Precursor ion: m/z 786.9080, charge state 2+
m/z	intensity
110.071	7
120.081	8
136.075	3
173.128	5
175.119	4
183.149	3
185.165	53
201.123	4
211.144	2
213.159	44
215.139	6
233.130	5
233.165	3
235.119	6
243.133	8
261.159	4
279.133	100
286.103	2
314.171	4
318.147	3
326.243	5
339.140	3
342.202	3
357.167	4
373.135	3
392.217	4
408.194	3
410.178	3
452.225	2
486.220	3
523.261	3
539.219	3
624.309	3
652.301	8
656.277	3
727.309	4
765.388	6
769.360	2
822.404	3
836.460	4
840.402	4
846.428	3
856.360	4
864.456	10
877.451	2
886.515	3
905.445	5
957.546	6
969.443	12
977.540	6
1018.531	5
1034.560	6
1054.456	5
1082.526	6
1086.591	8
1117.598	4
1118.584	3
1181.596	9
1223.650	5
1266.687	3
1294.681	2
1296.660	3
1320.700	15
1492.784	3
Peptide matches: {"IVLEASNHIGM[Oxidation]LPY": "99%"}
Chemical formula: C71H113N17O21S
Theoretical neutral mass: 1571.8018 Da
Error: -0.2 ppm
Intensity explained: 63%
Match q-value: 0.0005
Measured neutral mass: 1571.801 Da
Peak labels:
110.071	7	imm H
120.081	8	n/a
136.075	3	imm Y
173.128	5	n/a
175.119	4	n/a
183.149	3	internal LP-CO
185.165	53	a2
201.123	4	n/a
211.144	2	internal LP
213.159	44	b2
215.139	6	internal LE-CO
233.130	5	n/a
233.165	3	n/a
235.119	6	n/a
243.133	8	internal LE
261.159	4	n/a
279.133	100	y2
286.103	2	n/a
314.171	4	internal LEA
318.147	3	internal IGM[Oxidation]
326.243	5	b3
339.140	3	internal SNH
342.202	3	internal VLE
357.167	4	n/a
373.135	3	n/a
392.217	4	y3
408.194	3	n/a
410.178	3	internal ASNH
452.225	2	internal SNHI
486.220	3	n/a
523.261	3	n/a
539.219	3	n/a
624.309	3	n/a
652.301	8	n/a
656.277	3	n/a
727.309	4	n/a
765.388	6	n/a
769.360	2	n/a
822.404	3	n/a
836.460	4	a8
840.402	4	n/a
846.428	3	n/a
856.360	4	n/a
864.456	10	b8
877.451	2	n/a
886.515	3	n/a
905.445	5	n/a
957.546	6	n/a
969.443	12	n/a
977.540	6	b9
1018.531	5	n/a
1034.560	6	b10
1054.456	5	n/a
1082.526	6	n/a
1086.591	8	n/a
1117.598	4	b11-CH4SO
1118.584	3	n/a
1181.596	9	b11
1223.650	5	n/a
1266.687	3	a12
1294.681	2	b12
1296.660	3	y12-CH4SO
1320.700	15	n/a
1492.784	3	n/a

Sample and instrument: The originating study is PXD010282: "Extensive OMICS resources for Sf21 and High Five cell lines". Species in the dataset: Spodoptera frugiperda and Trichoplusia ni. Conditions of this sample: strain: Sf21; material: cells; extract: tryptic peptides, high pH reversed-phase prefractionated; method: MaxQuant Andromeda peak list, HCD FTMS. The sample was digested using trypsin. The software merged each recognised isotope cluster into one peak at charge 1.